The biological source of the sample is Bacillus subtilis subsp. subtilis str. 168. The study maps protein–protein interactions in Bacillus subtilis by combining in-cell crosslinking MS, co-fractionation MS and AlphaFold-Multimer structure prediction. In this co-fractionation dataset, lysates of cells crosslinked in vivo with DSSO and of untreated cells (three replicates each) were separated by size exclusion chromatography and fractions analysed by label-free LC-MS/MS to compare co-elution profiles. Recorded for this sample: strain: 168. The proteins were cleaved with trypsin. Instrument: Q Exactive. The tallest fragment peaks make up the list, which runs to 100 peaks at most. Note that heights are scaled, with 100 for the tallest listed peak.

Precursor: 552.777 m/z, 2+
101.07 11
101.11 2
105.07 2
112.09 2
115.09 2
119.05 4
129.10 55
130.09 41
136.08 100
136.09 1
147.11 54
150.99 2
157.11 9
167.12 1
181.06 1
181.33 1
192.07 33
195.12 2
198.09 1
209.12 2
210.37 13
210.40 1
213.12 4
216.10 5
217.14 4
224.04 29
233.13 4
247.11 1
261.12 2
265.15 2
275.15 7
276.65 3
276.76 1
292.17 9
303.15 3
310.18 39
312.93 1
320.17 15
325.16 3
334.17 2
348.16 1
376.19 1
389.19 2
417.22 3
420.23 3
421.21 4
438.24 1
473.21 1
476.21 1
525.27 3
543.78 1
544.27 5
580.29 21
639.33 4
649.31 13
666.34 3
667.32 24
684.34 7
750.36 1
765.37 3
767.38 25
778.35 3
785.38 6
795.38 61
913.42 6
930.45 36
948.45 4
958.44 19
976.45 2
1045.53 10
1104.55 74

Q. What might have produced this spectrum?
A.
* RYPYSQYK [99%]

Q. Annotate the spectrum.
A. y1 at 147.11; y2 at 310.18; y3 at 438.24; y4 at 525.27; y6 at 785.38; y7 at 948.45; b2 at 320.17; b3 at 417.22; b4 at 580.29; b5 at 667.32; b6 at 795.38; b7 at 958.44; y1-H2O at 129.10; y1-NH3 at 130.09; y3-H2O at 420.23; y3-NH3 at 421.21; b2-NH3 at 303.15; b5-H2O at 649.31; b5-H2O^2 at 325.16; b6-NH3 at 778.35; b6-H2O^2 at 389.19; a5 at 639.33; a6 at 767.38; a7 at 930.45; prec-H2O^2 at 543.78; prec-NH3^2 at 544.27; prec at 1104.55; internal SQ-H2O at 198.09; internal SQ at 216.10; internal YP-CO at 233.13; internal YP at 261.12; internal PYS at 348.16; imm(Q) at 101.07; imm(K) at 101.11; imm(R-NH3) at 112.09; imm(Y) at 136.08